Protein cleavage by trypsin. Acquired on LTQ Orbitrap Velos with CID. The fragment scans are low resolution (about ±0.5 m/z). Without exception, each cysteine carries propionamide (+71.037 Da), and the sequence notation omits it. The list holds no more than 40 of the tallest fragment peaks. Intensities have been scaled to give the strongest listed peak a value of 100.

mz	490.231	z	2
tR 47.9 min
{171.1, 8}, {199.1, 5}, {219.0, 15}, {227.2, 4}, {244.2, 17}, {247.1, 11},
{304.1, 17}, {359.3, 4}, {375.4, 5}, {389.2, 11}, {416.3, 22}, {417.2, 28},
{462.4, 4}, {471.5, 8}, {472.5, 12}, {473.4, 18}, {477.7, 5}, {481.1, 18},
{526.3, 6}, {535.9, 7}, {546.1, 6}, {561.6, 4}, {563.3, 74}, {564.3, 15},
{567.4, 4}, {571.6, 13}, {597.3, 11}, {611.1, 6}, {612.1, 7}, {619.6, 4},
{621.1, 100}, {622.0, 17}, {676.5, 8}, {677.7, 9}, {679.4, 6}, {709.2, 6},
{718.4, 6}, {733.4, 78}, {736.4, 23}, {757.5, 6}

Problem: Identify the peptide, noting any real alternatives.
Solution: DMGLFGDPK
Reliability: very strong, 99%

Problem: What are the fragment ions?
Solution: [(219.0, "a2"), (227.2, "y2-NH3"), (244.2, "y2"), (247.1, "b2"), (304.1, "b3"), (359.3, "y3"), (389.2, "a4"), (416.3, "y4"), (417.2, "b4"), (481.1, "prec-H2O 2+"), (563.3, "y5"), (564.3, "b5"), (621.1, "b6"), (622.0, "b6 isotope"), (676.5, "y6"), (718.4, "b7-H2O"), (733.4, "y7"), (736.4, "b7")]

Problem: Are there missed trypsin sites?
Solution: None were missed.

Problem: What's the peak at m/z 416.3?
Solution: You are looking at y4 at m/z 416.3, which corresponds to the last 4 residues (GDPK), charge 1+.